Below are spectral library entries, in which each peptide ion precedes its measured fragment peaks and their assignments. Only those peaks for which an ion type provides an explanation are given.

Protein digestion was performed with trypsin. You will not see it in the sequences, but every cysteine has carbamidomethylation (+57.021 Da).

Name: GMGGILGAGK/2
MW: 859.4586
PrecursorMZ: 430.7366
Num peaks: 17
104.053 8 imm M
129.102 44 y1-H2O
130.086 15 y1-NH3
143.118 8 internal GI-CO
147.113 27 y1
161.074 70 a2
171.112 9 internal GI
189.069 22 b2
199.180 15 internal IL-CO
204.134 37 y2
227.175 13 internal IL
228.134 18 internal GGI
275.171 21 y3
332.192 55 y4
445.276 49 y5
615.386 10 y7
672.402 100 y8
Confidence: 0.99

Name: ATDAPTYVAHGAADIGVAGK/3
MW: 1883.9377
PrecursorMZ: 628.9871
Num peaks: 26
110.071 17 imm H
129.102 71 y1-H2O
130.086 25 y1-NH3
136.075 92 imm Y
145.097 53 a2
147.112 64 y1
155.081 25 b2-H2O
171.113 22 internal VA
173.092 71 b2
181.097 21 internal PT-H2O
199.107 20 internal PT
204.134 49 y2
217.081 26 internal TD
270.108 69 b3-H2O
275.171 53 y3
288.118 87 b3
359.155 16 b4
362.170 23 internal PTY
431.259 19 y5
544.343 28 y6
763.898 80 y16^2
764.404 100 y16^2 13C
799.419 20 y17^2
856.931 22 y18^2
858.465 75 y10
1066.561 48 y12
Confidence: 0.99

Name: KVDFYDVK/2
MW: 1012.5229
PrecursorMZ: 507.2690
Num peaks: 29
101.108 3 a1
120.081 15 imm F
129.102 100 y1-H2O
130.086 24 y1-NH3
136.075 15 imm Y
147.113 50 y1
200.175 4 a2
210.160 5 b2-H2O
211.144 6 b2-NH3
228.170 13 b2
235.108 8 internal DF-CO
246.181 73 y2
263.102 15 internal DF
279.097 5 internal YD
326.170 5 b3-NH3
343.196 7 b3
361.207 9 y3
362.171 7 internal VDF
426.165 18 internal DFY
498.756 6 precursor-NH3^2
524.271 8 y4
541.192 20 internal DFYD
653.328 3 b5
671.337 12 y5
751.328 6 b6-NH3
768.354 22 b6
786.365 40 y6
867.420 4 b7
885.432 25 y7
Confidence: 0.99

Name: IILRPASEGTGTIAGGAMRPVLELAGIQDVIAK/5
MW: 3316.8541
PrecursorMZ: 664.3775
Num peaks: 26
147.112 20 y1
199.180 57 a2
218.150 29 y2
227.175 25 b2
242.149 14 internal IQ
331.234 15 y3
496.359 18 b4
545.328 28 y5
548.307 15 b11^2
589.827 57 b12-H2O^2
598.834 28 b12^2
646.373 30 b13-H2O^2
656.359 19 y6-NH3
673.385 84 y6
690.892 16 b14^2
786.468 18 y7
843.494 100 y8
914.531 37 y9
969.542 32 y19^2
1005.061 29 y20^2
1025.061 15 b21^2
1038.586 15 b10
1095.606 31 b11
1146.128 53 b23^2
1178.646 29 b12-H2O
1196.659 27 b12
Confidence: 0.99